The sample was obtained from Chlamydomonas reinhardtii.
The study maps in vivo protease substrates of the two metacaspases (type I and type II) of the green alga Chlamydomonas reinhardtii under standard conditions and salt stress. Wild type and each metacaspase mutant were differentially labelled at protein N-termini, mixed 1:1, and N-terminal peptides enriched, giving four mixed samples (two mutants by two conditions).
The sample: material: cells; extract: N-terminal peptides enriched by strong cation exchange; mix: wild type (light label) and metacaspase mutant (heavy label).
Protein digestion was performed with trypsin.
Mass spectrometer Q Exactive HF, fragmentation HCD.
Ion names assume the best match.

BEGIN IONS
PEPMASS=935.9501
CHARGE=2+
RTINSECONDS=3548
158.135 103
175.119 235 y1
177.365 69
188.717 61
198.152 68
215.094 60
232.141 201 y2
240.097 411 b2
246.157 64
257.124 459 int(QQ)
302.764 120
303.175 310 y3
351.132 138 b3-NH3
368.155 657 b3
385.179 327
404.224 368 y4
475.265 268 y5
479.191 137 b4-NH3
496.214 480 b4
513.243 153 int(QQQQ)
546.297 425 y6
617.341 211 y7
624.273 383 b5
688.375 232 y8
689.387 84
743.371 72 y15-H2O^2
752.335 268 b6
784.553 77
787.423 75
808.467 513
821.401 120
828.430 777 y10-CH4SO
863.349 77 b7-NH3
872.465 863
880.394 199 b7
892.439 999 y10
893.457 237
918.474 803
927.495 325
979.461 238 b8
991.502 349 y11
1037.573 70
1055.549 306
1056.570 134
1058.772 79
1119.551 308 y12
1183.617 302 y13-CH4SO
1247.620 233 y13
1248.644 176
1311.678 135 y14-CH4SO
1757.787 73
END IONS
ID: (pyro)-QQQQQQQVGM(ox)AAAATAGR
Probability correct: 0.99
PTMs: cyclisation to pyroglutamate on the N-terminus and oxidation on M10
Chemical formula: C74H123N27O28S
Bonds covered: 15 of 17
Protein: Polymerase nucleotidyl transferase domain-containing protein (CHLRE_12g552650v5, A0A2K3D616)
Location: 1340-1357
Neutral mass: 1869.886 Da